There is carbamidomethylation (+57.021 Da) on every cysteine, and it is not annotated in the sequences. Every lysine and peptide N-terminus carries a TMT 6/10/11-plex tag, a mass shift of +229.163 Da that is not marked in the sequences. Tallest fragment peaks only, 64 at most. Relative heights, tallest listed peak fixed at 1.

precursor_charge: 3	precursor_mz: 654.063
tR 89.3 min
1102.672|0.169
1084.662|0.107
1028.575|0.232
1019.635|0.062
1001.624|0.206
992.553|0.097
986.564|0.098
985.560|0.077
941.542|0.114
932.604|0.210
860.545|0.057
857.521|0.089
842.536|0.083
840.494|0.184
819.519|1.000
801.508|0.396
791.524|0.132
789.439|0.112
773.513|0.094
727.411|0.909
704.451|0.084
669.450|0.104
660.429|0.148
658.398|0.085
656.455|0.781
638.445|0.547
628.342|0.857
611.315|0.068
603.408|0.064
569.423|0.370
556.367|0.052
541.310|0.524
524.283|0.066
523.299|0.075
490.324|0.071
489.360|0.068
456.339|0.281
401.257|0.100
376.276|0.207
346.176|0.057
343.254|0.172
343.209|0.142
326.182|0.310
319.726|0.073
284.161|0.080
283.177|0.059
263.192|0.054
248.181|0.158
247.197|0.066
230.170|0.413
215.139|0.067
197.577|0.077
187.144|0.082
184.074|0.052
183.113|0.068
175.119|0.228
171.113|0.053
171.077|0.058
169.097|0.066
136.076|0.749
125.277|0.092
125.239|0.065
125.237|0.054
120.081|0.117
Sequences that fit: {"LIISYISTLVSPTPAR": "confident"}
Formula: C88[13C]4H155N20[15N]O25 | Calculated mass: 1959.1608 Da | Neutral mass: 1959.167 Da
Peaks accounted for:
ion	m/z
y1	175.12
y3	343.21
y5	541.31
y6	628.34
y7	727.41
y8	840.49
y9	941.54
y10	1028.58
b1	343.25
b2	456.34
b3	569.42
b4	656.46
b5	819.52
b6	932.60
b7	1019.64
y3-NH3	326.18
y5-H2O	523.30
y5-NH3	524.28
y6-NH3	611.32
b4-H2O	638.45
b5-H2O	801.51
b7-H2O	1001.62
b8-H2O	1102.67
a5	791.52
int. PA	169.10
int. TL-CO	187.14
int. TL	215.14
int. VSP	284.16
imm Y	136.08
cleaved tag	230.17

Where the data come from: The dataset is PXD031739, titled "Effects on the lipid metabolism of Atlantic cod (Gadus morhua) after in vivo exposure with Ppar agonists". Species of origin: Gadus morhua. Juvenile male Atlantic cod were injected with the Ppar agonists WY-14,643 or GW501516 at low and high dose, or with solvent control. Liver proteomics with TMT 10-plex labelling was used to study effects on lipid metabolism. Sample details: material: liver. Enzyme: trypsin. MS/MS on Q Exactive, fragmentation by HCD.